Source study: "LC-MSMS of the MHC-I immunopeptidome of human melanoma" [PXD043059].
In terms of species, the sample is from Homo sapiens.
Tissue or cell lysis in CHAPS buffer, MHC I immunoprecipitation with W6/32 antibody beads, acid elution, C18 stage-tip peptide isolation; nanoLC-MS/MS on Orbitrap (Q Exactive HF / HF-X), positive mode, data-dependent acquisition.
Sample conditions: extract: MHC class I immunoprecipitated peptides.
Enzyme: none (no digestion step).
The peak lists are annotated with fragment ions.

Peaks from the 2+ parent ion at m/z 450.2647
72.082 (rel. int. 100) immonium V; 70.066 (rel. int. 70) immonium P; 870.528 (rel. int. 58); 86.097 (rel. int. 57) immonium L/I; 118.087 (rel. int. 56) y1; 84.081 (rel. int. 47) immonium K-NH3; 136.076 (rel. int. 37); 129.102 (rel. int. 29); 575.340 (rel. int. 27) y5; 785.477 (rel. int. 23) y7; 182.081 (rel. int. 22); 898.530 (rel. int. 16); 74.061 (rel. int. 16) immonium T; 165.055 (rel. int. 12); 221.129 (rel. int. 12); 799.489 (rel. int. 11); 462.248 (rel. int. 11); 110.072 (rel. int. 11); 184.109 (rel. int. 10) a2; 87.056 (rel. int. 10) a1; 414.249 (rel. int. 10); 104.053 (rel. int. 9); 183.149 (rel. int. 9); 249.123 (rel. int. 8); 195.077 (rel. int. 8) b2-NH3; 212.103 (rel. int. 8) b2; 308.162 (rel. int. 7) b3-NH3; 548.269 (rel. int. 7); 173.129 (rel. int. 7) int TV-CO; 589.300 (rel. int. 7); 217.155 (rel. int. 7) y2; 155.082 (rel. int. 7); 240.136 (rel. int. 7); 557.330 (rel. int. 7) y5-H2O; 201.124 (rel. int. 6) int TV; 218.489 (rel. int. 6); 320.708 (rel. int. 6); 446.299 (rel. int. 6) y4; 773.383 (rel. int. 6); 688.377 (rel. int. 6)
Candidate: NPLEKTVV
Certainty: 99%
Elemental formula: C40H70N10O13
Calculated monoisotopic mass: 898.5124 Da
Mass error: +2.7 ppm
Intensity explained: 61%
Cleavages seen: 6 of 7
Taxon: Homo sapiens
Measured neutral mass: 898.515 Da
Residues the ladder does not order: K5-T6